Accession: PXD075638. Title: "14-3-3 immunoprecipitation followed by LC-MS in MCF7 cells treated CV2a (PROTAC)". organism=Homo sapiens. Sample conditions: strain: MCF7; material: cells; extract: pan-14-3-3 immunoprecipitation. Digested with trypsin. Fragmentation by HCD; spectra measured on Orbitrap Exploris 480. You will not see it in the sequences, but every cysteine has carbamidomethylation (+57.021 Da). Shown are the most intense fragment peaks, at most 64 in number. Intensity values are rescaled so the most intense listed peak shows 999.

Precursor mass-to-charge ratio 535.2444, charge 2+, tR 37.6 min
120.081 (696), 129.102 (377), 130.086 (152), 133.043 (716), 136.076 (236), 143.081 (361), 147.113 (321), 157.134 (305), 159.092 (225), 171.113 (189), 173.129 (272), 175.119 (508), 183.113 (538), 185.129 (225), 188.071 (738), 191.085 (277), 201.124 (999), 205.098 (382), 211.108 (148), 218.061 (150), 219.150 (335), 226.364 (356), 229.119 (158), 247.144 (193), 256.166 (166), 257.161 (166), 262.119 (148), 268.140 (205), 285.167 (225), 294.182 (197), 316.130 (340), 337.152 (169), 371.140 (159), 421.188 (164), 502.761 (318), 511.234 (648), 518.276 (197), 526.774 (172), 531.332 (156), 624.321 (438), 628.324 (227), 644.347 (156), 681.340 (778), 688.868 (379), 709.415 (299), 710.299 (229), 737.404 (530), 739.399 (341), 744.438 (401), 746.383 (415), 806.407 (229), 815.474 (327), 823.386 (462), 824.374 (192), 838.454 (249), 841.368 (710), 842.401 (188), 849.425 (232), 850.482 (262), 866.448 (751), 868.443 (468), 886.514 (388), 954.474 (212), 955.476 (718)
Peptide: EVCGLGCFK (99%)
Elemental formula: C45H72N12O14S2
Calculated mass: 1068.4732 Da
Matched intensity: 30%
Cleavages seen: 6 of 8
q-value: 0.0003
Protein match: Uncharacterized protein KIAA0930 (KIAA0930, Q6ICG6)
Residues: 17-25
Precursor neutral mass: 1068.474 Da
Order not fixed by the main ion series: E1-V2, G6-C7
Annotated peaks:
147.11 y1+
294.18 y2+
511.23 y4+
624.32 y5+
681.34 y6+
841.37 y7+
421.19 y7++
229.12 b2+
129.10 y1-H2O+
130.09 y1-NH3+
211.11 b2-H2O+
371.14 b3-H2O+
201.12 a2+
120.08 imm F
133.04 imm C(cam)